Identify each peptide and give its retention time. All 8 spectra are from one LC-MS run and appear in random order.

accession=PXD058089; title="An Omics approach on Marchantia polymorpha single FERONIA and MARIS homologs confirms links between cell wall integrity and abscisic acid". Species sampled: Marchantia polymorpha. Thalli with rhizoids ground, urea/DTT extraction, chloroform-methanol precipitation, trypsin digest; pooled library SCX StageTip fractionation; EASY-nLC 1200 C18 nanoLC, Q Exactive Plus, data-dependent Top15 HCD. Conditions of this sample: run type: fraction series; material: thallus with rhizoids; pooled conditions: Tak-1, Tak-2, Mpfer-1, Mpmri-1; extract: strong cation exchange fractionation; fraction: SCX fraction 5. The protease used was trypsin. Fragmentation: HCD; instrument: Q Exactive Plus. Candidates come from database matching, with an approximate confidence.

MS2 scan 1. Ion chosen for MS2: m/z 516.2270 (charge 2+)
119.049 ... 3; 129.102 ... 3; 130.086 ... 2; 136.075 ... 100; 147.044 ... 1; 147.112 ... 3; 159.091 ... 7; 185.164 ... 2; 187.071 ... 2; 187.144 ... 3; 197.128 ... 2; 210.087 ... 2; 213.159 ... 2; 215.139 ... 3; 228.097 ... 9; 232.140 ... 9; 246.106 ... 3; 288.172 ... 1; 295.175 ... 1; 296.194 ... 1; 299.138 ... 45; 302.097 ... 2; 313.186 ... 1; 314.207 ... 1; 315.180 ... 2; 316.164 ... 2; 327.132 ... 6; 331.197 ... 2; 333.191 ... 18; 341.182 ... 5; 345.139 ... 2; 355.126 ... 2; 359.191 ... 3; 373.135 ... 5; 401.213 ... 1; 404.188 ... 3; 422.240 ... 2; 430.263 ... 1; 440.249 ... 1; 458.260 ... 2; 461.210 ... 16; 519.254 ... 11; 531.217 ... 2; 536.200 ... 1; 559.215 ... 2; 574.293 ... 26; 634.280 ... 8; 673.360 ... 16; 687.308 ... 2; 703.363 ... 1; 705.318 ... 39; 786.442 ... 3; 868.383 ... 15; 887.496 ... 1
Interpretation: YYADGEWK, 0.99
Annotation:
m/z 129.102: y1-18
m/z 130.086: y1-17
m/z 136.075: immonium Y
m/z 147.112: y1
m/z 159.091: immonium W
m/z 187.071: internal AD
m/z 299.138: a2
m/z 302.097: internal DGE
m/z 315.180: y2-18
m/z 316.164: y2-17
m/z 327.132: b2
m/z 333.191: y2
m/z 373.135: internal ADGE
m/z 519.254: y4
m/z 634.280: y5
m/z 687.308: y6-18
m/z 705.318: y6
m/z 868.383: y7
Retention time: 41.6 min

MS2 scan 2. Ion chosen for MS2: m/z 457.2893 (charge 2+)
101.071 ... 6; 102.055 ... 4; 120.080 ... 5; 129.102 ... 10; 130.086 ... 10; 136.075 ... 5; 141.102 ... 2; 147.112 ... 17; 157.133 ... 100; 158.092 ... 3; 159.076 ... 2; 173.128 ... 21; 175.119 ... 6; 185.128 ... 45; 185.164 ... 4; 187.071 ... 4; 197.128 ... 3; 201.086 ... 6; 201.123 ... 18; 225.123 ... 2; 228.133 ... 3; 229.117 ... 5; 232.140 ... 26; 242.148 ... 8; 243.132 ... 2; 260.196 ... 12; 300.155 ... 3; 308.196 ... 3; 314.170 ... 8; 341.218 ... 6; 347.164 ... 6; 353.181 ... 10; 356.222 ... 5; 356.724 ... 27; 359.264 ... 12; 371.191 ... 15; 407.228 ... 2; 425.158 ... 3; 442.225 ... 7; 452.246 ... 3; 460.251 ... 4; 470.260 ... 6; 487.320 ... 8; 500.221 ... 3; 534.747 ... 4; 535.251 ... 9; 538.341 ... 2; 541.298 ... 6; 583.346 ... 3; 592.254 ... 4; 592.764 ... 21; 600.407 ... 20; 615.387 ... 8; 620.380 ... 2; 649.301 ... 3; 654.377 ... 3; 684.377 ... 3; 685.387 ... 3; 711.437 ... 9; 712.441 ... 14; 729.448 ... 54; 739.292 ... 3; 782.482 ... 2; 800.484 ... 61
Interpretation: LAELQVLK, 0.99
Annotation:
m/z 101.071: immonium Q
m/z 102.055: immonium E
m/z 129.102: y1-18
m/z 130.086: y1-17
m/z 147.112: y1
m/z 157.133: a2
m/z 185.128: b2
m/z 201.086: internal AE
m/z 225.123: internal EL-18
m/z 228.133: internal QV
m/z 242.148: internal LQ
m/z 243.132: internal EL
m/z 260.196: y2
m/z 314.170: b3
m/z 341.218: internal LQV
m/z 353.181: internal ELQ-18
m/z 356.222: y6-18(2+)
m/z 359.264: y3
m/z 371.191: internal ELQ
m/z 442.225: internal AELQ
m/z 470.260: internal ELQV
m/z 487.320: y4
m/z 600.407: y5
m/z 654.377: b6
m/z 711.437: y6-18
m/z 729.448: y6
m/z 782.482: y7-18
m/z 800.484: y7
Retention time: 62.9 min

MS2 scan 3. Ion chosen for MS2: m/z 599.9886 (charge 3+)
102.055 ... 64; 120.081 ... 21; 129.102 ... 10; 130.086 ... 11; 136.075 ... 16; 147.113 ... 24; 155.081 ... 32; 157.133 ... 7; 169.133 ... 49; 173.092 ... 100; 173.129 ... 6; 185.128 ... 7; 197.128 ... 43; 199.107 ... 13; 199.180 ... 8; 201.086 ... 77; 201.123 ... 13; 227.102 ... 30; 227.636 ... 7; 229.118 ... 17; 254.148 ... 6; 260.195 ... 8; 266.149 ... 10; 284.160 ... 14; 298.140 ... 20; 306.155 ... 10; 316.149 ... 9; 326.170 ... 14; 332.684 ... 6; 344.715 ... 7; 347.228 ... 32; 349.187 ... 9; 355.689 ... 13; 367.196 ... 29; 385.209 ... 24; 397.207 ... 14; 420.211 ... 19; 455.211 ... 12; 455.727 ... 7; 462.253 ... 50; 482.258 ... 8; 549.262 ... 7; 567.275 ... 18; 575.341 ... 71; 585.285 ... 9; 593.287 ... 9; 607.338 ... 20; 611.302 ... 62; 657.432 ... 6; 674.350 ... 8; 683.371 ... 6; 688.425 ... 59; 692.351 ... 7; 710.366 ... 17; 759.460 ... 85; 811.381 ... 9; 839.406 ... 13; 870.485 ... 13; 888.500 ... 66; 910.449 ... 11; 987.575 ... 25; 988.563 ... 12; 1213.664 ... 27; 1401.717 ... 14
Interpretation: AEPVSTPEVEALLDSIK, 0.99
Annotation:
m/z 102.055: immonium E
m/z 129.102: y1-18
m/z 130.086: y1-17
m/z 147.113: y1
m/z 157.133: internal AL-28
m/z 169.133: internal PV-28
m/z 173.092: a2
m/z 173.129: internal SI-28
m/z 185.128: internal AL
m/z 197.128: internal PV
m/z 199.107: internal TP
m/z 201.086: b2
m/z 201.123: internal SI
m/z 227.102: internal EP
m/z 229.118: internal EV
m/z 260.195: y2
m/z 266.149: internal PVS-18
m/z 284.160: internal PVS
m/z 298.140: b3
m/z 316.149: internal LDS
m/z 326.170: internal EPV
m/z 344.715: y6(2+)
m/z 347.228: y3
m/z 385.209: internal PVST
m/z 397.207: b4
m/z 455.211: internal PEVE
m/z 462.253: y4
m/z 482.258: internal PVSTP
m/z 567.275: b6-18
m/z 575.341: y5
m/z 585.285: b6
m/z 607.338: y11(2+)
m/z 611.302: internal PVSTPE
m/z 688.425: y6
m/z 759.460: y7
m/z 811.381: b8
m/z 870.485: y8-18
m/z 888.500: y8
m/z 910.449: b9
m/z 987.575: y9
m/z 1213.664: y11
Retention time: 93.5 min

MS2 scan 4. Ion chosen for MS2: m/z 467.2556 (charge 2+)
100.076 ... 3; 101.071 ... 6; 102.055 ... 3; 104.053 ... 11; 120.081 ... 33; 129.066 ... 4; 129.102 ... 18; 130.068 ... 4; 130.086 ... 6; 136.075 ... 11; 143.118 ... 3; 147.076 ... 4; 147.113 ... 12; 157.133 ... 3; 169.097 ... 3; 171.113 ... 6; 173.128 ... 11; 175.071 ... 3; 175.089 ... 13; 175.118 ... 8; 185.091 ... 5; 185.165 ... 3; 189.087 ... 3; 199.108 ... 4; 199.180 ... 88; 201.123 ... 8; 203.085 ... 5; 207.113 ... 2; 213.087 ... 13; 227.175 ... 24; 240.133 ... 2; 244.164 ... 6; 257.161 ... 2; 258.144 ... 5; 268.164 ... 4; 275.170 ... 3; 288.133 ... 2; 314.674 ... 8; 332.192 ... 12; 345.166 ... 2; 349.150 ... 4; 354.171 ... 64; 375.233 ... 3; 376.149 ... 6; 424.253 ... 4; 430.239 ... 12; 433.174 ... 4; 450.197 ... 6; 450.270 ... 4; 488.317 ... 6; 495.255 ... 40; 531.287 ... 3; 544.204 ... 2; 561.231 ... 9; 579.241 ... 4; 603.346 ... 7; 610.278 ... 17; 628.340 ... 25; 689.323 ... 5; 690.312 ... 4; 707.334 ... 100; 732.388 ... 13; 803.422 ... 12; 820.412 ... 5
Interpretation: ILPDYGQK, 0.99
Annotation:
m/z 101.071: immonium Q
m/z 129.102: y1-18
m/z 130.086: y1-17
m/z 136.075: immonium Y
m/z 147.113: y1
m/z 185.091: internal PD-28
m/z 199.180: a2
m/z 213.087: internal PD
m/z 227.175: b2
m/z 257.161: y2-18
m/z 258.144: y2-17
m/z 275.170: y2
m/z 332.192: y3
m/z 345.166: y6-18(2+)
m/z 349.150: internal YGQ
m/z 354.171: y6(2+)
m/z 376.149: internal PDY
m/z 495.255: y4
m/z 561.231: internal PDYGQ
m/z 610.278: y5
m/z 689.323: y6-18
m/z 690.312: y6-17
m/z 707.334: y6
m/z 820.412: y7
Retention time: 38.1 min

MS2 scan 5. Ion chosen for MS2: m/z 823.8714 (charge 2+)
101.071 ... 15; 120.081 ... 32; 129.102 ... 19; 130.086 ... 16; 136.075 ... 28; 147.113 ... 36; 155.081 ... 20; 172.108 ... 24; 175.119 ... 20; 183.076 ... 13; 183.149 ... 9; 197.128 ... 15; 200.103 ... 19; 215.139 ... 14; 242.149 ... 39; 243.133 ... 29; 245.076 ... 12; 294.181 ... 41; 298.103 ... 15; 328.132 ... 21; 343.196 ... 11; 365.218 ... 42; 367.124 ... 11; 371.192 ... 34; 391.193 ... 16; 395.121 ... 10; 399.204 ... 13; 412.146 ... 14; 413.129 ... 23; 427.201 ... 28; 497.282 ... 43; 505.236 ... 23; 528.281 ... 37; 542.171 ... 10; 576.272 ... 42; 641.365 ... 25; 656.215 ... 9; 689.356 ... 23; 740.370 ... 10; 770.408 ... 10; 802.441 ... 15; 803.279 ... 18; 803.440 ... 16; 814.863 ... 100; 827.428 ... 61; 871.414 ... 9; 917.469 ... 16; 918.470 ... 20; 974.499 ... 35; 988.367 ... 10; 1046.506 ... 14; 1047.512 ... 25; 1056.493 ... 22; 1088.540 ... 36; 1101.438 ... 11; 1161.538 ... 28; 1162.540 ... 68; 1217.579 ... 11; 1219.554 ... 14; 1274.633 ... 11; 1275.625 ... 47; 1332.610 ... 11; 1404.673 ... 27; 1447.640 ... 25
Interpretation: QADDENFGELYAFK, 0.99
Annotation:
m/z 101.071: a1
m/z 120.081: immonium F
m/z 129.102: y1-18
m/z 130.086: y1-17
m/z 136.075: immonium Y
m/z 147.113: y1
m/z 172.108: a2
m/z 183.076: b2-17
m/z 200.103: b2
m/z 215.139: internal EL-28
m/z 243.133: internal EL
m/z 245.076: internal DE
m/z 294.181: y2
m/z 298.103: b3-17
m/z 365.218: y3
m/z 412.146: b4-18
m/z 413.129: b4-17
m/z 528.281: y4
m/z 542.171: b5-17
m/z 641.365: y5
m/z 656.215: b6-17
m/z 770.408: y6
m/z 803.279: b7-17
m/z 814.863: precursor-18(2+)
m/z 827.428: y7
m/z 974.499: y8
m/z 988.367: b9-18
m/z 1088.540: y9
m/z 1101.438: b10-18
m/z 1217.579: y10
m/z 1332.610: y11
m/z 1447.640: y12
Retention time: 81.0 min

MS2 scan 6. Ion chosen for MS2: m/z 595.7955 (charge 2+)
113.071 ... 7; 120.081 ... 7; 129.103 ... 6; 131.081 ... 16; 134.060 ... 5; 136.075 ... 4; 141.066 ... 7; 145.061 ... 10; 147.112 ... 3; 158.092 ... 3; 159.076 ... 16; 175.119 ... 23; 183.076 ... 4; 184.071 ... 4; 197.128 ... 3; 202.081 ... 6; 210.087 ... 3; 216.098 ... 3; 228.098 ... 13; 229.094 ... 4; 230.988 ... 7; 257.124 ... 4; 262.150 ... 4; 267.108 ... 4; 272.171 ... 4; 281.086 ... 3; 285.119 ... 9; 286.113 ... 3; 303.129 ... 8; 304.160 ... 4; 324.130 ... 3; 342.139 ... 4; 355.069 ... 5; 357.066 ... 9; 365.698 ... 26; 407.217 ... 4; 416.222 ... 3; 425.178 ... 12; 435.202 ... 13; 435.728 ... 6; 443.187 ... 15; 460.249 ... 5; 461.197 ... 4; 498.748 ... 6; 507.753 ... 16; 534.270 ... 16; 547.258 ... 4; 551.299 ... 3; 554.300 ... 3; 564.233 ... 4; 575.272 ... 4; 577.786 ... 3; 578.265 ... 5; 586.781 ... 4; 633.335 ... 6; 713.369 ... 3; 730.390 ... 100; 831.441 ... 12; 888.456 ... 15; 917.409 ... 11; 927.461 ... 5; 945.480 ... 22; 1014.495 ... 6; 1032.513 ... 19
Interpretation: GTSGGTPVVMER, 0.99
Annotation:
m/z 131.081: a2
m/z 141.066: b2-18
m/z 145.061: internal SG
m/z 158.092: y1-17
m/z 159.076: b2
m/z 175.119: y1
m/z 184.071: internal SGG-18
m/z 197.128: internal PV
m/z 202.081: internal SGG
m/z 216.098: internal GGT
m/z 228.098: b3-18
m/z 285.119: b4-18
m/z 303.129: b4
m/z 304.160: y2
m/z 342.139: b5-18
m/z 365.698: y6(2+)
m/z 407.217: y7-18(2+)
m/z 416.222: y7(2+)
m/z 435.202: y3
m/z 435.728: y8-18(2+)
m/z 443.187: b6-18
m/z 461.197: b6
m/z 507.753: y10-18(2+)
m/z 534.270: y4
m/z 633.335: y5
m/z 713.369: y6-17
m/z 730.390: y6
m/z 831.441: y7
m/z 888.456: y8
m/z 927.461: y9-18
m/z 945.480: y9
m/z 1014.495: y10-18
m/z 1032.513: y10
Retention time: 34.9 min

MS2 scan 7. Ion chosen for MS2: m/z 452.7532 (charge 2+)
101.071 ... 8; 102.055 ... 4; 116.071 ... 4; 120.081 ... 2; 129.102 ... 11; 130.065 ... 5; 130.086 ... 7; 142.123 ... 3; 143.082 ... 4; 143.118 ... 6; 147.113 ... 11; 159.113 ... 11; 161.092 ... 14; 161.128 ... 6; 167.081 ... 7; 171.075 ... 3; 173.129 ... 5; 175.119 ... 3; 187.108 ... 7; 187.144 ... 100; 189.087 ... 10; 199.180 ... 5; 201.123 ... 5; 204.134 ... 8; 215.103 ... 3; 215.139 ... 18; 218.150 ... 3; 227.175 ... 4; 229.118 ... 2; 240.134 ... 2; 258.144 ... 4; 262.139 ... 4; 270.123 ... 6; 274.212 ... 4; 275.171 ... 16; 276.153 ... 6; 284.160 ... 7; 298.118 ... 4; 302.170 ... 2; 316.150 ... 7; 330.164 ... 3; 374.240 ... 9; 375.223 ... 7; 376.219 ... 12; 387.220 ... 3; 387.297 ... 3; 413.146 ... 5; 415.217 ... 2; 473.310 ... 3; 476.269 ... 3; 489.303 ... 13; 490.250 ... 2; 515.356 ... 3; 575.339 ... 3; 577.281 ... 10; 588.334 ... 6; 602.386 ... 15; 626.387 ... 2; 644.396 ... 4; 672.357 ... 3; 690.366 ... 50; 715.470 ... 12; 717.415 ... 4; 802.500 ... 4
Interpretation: TILSDVEK, 0.99
Annotation:
m/z 102.055: immonium E
m/z 129.102: y1-18
m/z 130.086: y1-17
m/z 147.113: y1
m/z 173.129: internal LS-28
m/z 187.108: internal DV-28
m/z 187.144: a2
m/z 199.180: internal IL-28
m/z 201.123: internal LS
m/z 215.103: internal DV
m/z 215.139: b2
m/z 227.175: internal IL
m/z 229.118: internal VE
m/z 258.144: y2-18
m/z 276.153: y2
m/z 316.150: internal LSD
m/z 375.223: y3
m/z 415.217: internal LSDV
m/z 490.250: y4
m/z 577.281: y5
m/z 672.357: y6-18
m/z 690.366: y6
Looks chimeric with: TSLLITGAK, charge 2, m/z 452.28; its peaks: b2 189.087, y2 218.150, y3 275.171, b3 302.170, y4 376.219, y5 489.303, y6 602.386, y7 715.470, y8 802.500
Retention time: 48.3 min

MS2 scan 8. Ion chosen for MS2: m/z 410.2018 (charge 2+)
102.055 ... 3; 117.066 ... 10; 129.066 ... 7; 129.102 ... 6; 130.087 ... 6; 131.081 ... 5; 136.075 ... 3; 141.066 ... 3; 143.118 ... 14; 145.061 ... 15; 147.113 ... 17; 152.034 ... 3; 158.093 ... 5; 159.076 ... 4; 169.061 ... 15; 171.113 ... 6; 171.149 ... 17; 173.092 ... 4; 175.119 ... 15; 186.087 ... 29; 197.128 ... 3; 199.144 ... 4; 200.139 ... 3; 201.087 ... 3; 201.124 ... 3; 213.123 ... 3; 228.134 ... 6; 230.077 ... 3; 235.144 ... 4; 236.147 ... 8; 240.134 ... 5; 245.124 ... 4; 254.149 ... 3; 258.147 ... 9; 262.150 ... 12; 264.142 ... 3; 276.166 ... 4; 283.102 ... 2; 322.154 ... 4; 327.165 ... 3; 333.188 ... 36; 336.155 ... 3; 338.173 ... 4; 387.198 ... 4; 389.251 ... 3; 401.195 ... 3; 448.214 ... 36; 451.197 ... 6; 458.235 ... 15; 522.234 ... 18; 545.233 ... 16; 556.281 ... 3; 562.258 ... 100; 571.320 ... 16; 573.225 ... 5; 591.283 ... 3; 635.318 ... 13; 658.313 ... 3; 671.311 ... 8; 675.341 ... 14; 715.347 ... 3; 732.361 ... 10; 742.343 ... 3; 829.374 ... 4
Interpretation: SGLNDASR, 0.99
Annotation:
m/z 117.066: a2
m/z 131.081: internal AS-28
m/z 141.066: internal AS-18
m/z 143.118: internal GL-28
m/z 145.061: b2
m/z 158.093: y1-17
m/z 159.076: internal AS
m/z 171.113: internal GL
m/z 175.119: y1
m/z 200.139: internal LN-28
m/z 228.134: internal LN
m/z 230.077: internal ND
m/z 240.134: b3-18
m/z 245.124: y2-17
m/z 258.147: b3
m/z 262.150: y2
m/z 333.188: y3
m/z 338.173: y6(2+)
m/z 401.195: precursor-18(2+)
m/z 448.214: y4
m/z 545.233: y5-17
m/z 562.258: y5
m/z 658.313: y6-17
m/z 675.341: y6
m/z 732.361: y7
Retention time: 8.5 min